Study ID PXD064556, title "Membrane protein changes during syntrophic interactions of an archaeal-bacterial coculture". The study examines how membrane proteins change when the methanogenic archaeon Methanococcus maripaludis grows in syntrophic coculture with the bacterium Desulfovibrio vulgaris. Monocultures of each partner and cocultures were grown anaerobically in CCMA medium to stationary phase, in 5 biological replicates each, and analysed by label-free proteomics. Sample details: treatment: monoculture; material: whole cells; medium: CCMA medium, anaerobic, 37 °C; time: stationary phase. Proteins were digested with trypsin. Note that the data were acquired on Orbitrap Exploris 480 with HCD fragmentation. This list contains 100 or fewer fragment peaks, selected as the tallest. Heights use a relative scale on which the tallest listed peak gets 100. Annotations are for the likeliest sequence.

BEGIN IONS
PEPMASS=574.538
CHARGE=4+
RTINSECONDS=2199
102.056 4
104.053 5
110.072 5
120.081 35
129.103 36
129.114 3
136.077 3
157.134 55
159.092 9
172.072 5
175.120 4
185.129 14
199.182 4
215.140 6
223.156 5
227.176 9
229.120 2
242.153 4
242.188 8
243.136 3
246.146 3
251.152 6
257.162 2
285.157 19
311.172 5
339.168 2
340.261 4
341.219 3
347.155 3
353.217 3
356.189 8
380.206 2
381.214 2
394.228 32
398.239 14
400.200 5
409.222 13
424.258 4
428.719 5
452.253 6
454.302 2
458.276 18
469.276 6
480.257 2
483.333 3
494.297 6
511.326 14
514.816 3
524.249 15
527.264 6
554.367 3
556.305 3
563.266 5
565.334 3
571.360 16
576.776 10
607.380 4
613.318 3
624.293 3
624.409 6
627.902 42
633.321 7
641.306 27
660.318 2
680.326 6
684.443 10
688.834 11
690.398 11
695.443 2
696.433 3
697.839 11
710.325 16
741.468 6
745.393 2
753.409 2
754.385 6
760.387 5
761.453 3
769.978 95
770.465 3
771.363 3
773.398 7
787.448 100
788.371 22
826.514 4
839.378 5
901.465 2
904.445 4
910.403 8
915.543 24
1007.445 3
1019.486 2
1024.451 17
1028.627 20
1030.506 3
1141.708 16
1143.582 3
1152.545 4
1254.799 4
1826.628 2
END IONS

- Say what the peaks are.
  immonium E 102.056; immonium H 110.072; immonium F 120.081; immonium R 129.114; immonium W 159.092; y1+ 175.120; a2+ 223.156; b2+ 251.152; y5-NH3++ 347.155; b3-H2O+ 380.206; y3+ 409.222; y4+ 524.249; b4+ 527.264; y9++ 576.776; y10++ 633.321; b5+ 641.306; y11-H2O++ 688.834; y11++ 697.839; y5+ 710.325; y12++ 754.385; b6+ 788.371; y6+ 839.378; b7+ 901.465; y7+ 910.403; y8+ 1024.451; b8+ 1030.506; b9+ 1143.582; y9+ 1152.545

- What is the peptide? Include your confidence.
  {"HIFENFIEIKNAEWDSFR": 0.99}

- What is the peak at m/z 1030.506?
  The peak at m/z 1030.506 comes from b8+, that is, the first 8 residues (HIFENFIE), charge 1+.

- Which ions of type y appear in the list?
  y1, y3, y4, y5, y6, y7, y8, y9, y10, y11 and y12.

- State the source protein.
  Glutamine synthetase (glnA, O59648, Methanococcus maripaludis), residues 415 to 432.